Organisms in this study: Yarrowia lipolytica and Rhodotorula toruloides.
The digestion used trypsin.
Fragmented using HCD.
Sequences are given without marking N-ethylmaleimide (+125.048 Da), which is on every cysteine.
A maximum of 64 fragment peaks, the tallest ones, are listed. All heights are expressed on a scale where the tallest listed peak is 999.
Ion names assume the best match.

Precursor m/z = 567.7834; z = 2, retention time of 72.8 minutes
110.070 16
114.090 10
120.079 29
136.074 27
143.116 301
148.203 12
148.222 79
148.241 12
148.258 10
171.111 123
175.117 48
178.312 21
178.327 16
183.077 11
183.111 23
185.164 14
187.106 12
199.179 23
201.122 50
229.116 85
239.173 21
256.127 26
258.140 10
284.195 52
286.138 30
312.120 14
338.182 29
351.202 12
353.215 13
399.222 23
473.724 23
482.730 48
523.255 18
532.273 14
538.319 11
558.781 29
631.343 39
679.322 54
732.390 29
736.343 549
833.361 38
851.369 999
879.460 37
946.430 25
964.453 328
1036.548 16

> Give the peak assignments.
y1 at 175.117, y2 at 338.182, y4 at 679.322, y5 at 736.343, y6 at 851.369, y7 at 964.453, y7^2+ at 482.730, b2 at 171.111, b3 at 284.195, b4 at 399.222, y6-H2O at 833.361, y7-H2O^2+ at 473.724, a2 at 143.116, parent-H2O^2+ at 558.781, internal-ID-CO at 201.122, internal-ID at 229.116, internal-IDG at 286.138, imm(Y) at 136.074

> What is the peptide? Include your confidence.
GLIDGLCYR (99%)

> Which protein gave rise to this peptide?
RHTO0S01e07140g1_1 (RHTO0S_01e07140g, A0A061AM40, Rhodotorula toruloides), residues 322 to 330 (other genes whose proteins hold it: 3).

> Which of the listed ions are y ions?
y1, y2, y4, y5, y6 and y7.